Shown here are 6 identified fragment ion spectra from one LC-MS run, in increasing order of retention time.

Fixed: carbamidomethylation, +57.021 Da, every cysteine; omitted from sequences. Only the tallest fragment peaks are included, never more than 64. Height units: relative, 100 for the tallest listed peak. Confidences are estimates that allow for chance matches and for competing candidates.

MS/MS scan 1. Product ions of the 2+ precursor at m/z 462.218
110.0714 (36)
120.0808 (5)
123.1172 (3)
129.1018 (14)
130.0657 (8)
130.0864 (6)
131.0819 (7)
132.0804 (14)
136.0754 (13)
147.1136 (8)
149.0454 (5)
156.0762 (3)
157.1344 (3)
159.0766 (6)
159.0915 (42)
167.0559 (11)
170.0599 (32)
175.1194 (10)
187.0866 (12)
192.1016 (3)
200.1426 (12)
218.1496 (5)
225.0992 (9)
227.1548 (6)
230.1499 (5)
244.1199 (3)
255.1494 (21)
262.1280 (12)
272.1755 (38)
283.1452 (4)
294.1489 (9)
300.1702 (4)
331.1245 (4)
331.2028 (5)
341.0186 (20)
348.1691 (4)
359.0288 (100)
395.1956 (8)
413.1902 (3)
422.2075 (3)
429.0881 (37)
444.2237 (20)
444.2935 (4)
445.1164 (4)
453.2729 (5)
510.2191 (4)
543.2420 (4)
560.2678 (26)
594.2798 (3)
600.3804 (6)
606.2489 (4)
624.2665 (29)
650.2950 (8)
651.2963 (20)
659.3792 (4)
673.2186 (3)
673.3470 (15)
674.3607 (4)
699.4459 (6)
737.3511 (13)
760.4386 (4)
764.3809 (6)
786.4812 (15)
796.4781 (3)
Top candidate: WINDTM[Oxidation]K - 99%
Modified residues: oxidation on M6
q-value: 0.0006
Peak assignments: 129.10: y1-H2O; 130.09: y1-NH3; 147.11: y1; 159.09: W immonium; 230.15: y2-CH4SO; 272.18: a2; 294.15: y2; 300.17: b2; 331.12: int. NDT; 395.20: y3; 510.22: y4; 560.27: y5-CH4SO; 606.25: y5-H2O; 624.27: y5; 737.35: y6

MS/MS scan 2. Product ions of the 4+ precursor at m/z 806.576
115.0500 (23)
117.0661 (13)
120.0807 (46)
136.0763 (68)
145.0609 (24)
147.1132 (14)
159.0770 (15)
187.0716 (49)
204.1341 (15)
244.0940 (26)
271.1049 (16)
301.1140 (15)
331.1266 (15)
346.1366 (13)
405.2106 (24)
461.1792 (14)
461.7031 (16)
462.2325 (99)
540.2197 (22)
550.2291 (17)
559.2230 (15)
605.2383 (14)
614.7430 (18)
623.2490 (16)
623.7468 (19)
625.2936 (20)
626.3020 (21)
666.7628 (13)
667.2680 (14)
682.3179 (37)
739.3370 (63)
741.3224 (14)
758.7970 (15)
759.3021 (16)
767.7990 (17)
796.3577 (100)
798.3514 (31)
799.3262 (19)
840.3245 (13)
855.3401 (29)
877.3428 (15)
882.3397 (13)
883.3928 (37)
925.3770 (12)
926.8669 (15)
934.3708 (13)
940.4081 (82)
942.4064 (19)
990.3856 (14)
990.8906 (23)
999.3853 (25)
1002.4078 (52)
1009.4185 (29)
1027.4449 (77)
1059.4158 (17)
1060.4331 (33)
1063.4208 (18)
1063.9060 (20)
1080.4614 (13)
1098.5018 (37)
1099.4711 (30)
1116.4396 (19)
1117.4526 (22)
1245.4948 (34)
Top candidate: GGSGGSHGGGSGFGGESGGSYGGGEEASGSGGGYGGGSGK - 99%
Modified residues: none
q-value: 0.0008
Peak assignments: 115.05: b2; 117.07: int. GS-CO; 120.08: F immonium; 136.08: Y immonium; 145.06: int. GS; 147.11: y1; 159.08: int. AS; 187.07: int. GE; 204.13: y2; 244.09: int. GGE; 301.11: int. GGGE; 331.13: int. GGES; 405.21: y5; 461.70: y12-H2O^2+; 462.23: y6; 540.22: b7; 623.25: b16^2+; 623.75: b16^2+ isotope; 625.29: y7; 666.76: b17^2+; 667.27: b17^2+ isotope; 682.32: y8; 739.34: y9; 796.36: y10; 855.34: b12; 877.34: b22^2+; 883.39: y11; 925.38: b24-H2O^2+; 934.37: b24^2+; 940.41: y12; 1002.41: b13; 1009.42: y13-H2O; 1027.44: y13; 1059.42: b14; 1063.42: b26^2+; 1080.46: y14-H2O; 1098.50: y14; 1116.44: b15; 1117.45: b15 isotope; 1245.49: b16

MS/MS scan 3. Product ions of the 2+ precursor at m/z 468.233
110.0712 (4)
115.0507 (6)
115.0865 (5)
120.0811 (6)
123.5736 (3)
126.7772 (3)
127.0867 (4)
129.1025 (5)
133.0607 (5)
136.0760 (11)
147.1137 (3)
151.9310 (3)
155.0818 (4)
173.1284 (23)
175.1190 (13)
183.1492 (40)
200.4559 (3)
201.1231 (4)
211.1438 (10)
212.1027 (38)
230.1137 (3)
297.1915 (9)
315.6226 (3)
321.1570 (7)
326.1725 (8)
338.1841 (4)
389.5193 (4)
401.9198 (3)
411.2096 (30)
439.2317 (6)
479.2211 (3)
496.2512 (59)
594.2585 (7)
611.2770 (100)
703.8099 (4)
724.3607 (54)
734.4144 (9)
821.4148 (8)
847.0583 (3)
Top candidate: GGPLDGTYR - 99%
Modified residues: none
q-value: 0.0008
Peak assignments: 115.05: b2; 127.09: int. GP-CO; 136.08: Y immonium; 155.08: int. GP; 175.12: y1; 183.15: int. PL-CO; 211.14: int. PL; 212.10: b3; 321.16: y2-NH3; 326.17: int. PLD; 338.18: y2; 411.21: y7^2+; 439.23: y3; 479.22: b6-H2O; 496.25: y4; 594.26: y5-NH3; 611.28: y5; 724.36: y6; 821.41: y7

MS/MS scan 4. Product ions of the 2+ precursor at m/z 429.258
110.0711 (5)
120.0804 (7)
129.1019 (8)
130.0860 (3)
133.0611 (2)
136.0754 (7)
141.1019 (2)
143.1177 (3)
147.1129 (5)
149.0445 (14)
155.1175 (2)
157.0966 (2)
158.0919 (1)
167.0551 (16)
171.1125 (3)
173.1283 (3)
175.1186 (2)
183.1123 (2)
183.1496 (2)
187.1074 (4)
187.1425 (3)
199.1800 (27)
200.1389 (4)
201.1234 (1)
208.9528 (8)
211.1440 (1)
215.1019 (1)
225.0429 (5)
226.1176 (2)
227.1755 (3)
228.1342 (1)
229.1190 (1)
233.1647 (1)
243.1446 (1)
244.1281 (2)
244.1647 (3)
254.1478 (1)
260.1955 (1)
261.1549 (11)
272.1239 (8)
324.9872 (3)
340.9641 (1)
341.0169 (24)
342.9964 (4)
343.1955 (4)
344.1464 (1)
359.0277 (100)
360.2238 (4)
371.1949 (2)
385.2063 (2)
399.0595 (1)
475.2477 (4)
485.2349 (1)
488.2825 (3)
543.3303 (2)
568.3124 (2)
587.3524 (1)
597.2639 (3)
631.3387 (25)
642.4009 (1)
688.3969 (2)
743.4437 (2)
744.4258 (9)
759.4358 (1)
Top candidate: IIGVDVNK - 99%
Modified residues: none
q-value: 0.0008
Peak assignments: 129.10: y1-H2O; 130.09: y1-NH3; 147.11: y1; 199.18: a2; 227.18: b2; 243.14: y2-H2O; 244.13: y2-NH3; 261.15: y2; 272.12: int. GVD; 343.20: y3-NH3; 360.22: y3; 371.19: int. GVDV; 385.21: int. IGVD; 475.25: y4; 631.34: y6; 744.43: y7

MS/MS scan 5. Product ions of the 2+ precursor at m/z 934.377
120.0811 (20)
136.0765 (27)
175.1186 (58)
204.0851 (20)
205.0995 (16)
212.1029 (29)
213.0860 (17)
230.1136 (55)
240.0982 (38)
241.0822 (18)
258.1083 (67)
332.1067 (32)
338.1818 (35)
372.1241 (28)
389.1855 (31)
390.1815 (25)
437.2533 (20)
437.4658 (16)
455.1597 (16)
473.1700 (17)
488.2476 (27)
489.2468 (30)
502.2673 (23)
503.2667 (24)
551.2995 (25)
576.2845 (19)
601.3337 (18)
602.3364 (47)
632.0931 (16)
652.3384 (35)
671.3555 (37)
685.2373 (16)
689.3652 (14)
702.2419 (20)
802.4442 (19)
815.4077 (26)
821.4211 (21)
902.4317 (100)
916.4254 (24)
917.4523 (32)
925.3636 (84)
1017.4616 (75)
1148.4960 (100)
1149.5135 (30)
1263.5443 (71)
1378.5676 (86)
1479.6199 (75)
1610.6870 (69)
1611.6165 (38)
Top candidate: QEMTDDMDSYTNVYR - 99%
Modified residues: none
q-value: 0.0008
Peak assignments: 136.08: Y immonium; 175.12: y1; 230.11: a2; 240.10: b2-H2O; 241.08: b2-NH3; 258.11: b2; 332.11: int. TDD; 338.18: y2; 372.12: b3-NH3; 437.25: y3; 473.17: b4-NH3; 551.30: y4; 652.34: y5; 702.24: b6-H2O; 815.41: y6; 902.43: y7; 925.36: p-H2O^2+; 1017.46: y8; 1148.50: y9; 1263.54: y10; 1378.57: y11; 1479.62: y12

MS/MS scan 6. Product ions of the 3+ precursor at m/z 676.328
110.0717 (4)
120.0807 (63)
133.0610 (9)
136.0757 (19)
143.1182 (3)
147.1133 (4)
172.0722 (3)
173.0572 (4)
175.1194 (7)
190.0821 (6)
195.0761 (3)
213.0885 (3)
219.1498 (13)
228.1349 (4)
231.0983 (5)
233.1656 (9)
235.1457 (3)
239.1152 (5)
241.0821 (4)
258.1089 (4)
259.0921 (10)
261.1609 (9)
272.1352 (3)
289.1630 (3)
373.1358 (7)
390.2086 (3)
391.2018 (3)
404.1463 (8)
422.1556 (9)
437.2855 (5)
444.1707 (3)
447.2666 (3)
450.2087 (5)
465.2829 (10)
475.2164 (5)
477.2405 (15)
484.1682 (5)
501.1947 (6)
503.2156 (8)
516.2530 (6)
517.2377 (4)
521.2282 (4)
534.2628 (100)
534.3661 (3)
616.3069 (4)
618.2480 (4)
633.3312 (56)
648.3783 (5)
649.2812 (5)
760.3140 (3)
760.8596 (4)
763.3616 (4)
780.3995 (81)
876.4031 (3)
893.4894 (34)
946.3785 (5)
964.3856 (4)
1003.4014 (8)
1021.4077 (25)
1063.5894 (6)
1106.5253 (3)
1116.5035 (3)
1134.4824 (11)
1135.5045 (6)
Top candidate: EEYVQEDAGIIFVGSTNR - 99%
Modified residues: none
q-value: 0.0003
Peak assignments: 120.08: F immonium; 136.08: Y immonium; 175.12: y1; 228.13: int. VQ; 231.10: a2; 233.17: int. IF-CO; 241.08: b2-H2O; 258.11: int. QE; 259.09: b2; 261.16: int. IF; 272.14: y2-NH3; 289.16: y2; 373.14: int. QED; 390.21: y3; 404.15: b3-H2O; 422.16: b3; 444.17: int. QEDA; 477.24: y4; 503.22: b4-H2O; 516.25: y5-H2O; 517.24: y5-NH3; 521.23: b4; 534.26: y5; 616.31: y6-NH3; 633.33: y6; 649.28: b5; 760.31: b6-H2O; 780.40: y7; 893.49: y8; 946.38: b8-H2O; 964.39: b8; 1003.40: b9-H2O; 1021.41: b9; 1063.59: y10; 1134.48: b10

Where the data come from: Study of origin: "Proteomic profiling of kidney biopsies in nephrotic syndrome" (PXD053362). Taxonomy: Homo sapiens. The digesting enzyme was trypsin. The mass spectrometer used was Orbitrap Exploris 480, with HCD as the fragmentation method.